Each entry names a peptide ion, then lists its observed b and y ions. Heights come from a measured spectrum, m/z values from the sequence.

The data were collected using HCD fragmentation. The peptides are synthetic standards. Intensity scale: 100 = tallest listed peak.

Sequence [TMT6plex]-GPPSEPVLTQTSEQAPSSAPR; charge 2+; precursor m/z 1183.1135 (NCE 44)
287.192; 100 b1
697.372; 53 b5
614.326; 31 y6
384.244; 30 b2
893.493; 30 b7
568.329; 29 b4
813.421; 28 y8
175.119; 24 y1
272.172; 24 y2
685.363; 19 y7
1668.855; 17 y16
1359.650; 16 y13
1029.496; 15 y10
343.209; 13 y3
1006.577; 12 b8
1130.544; 12 y11
794.425; 11 b6
1472.734; 11 y14
430.241; 10 y4
1258.602; 9 y12
942.464; 8 y9
517.273; 3 y5
1235.683; 3 b10
1571.802; 3 y15

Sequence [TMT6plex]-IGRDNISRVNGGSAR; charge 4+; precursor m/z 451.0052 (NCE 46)
175.119; 100 y1
393.227; 65 b5++
447.231; 49 y5
561.274; 42 y6
336.206; 40 b4++
452.241; 35 y9++
343.254; 32 b1
400.276; 26 b2
246.156; 22 y2
390.210; 22 y4
660.342; 22 y7
333.188; 20 y3
493.285; 19 b7++
565.805; 15 y11++
508.783; 12 y10++
278.692; 11 b3++
449.769; 11 b6++
623.318; 8 y12++
381.226; 6 b8+++
408.725; 6 y8++
471.270; 5 b11+++
486.922; 5 y14+++
490.278; 4 b12+++
519.288; 3 b13+++
701.369; 3 y13++
167.098; 2 y3++
542.967; 2 b14+++
556.377; 2 b3
671.404; 2 b4
785.447; 2 b5
985.563; 2 b7
620.870; 1 b9++
734.913; 1 b12++

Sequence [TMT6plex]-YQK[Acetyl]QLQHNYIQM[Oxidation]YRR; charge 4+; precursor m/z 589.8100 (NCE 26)
648.817; 100 y9++
712.846; 78 y10++
346.202; 63 b3++
769.377; 63 y5
410.232; 56 b4++
580.287; 53 y8++
737.886; 44 b9++
819.456; 42 b4
432.880; 33 y9+++
691.398; 31 b3
521.292; 25 b2
599.333; 24 b7++
466.774; 23 b5++
513.261; 19 y11+++
656.354; 19 b8++
833.418; 18 y12++
932.540; 17 b5
175.119; 15 y1
728.040; 14 b14+++
794.428; 10 b10++
523.266; 9 y7++
1060.599; 8 b6
475.567; 7 y10+++
612.649; 7 y13+++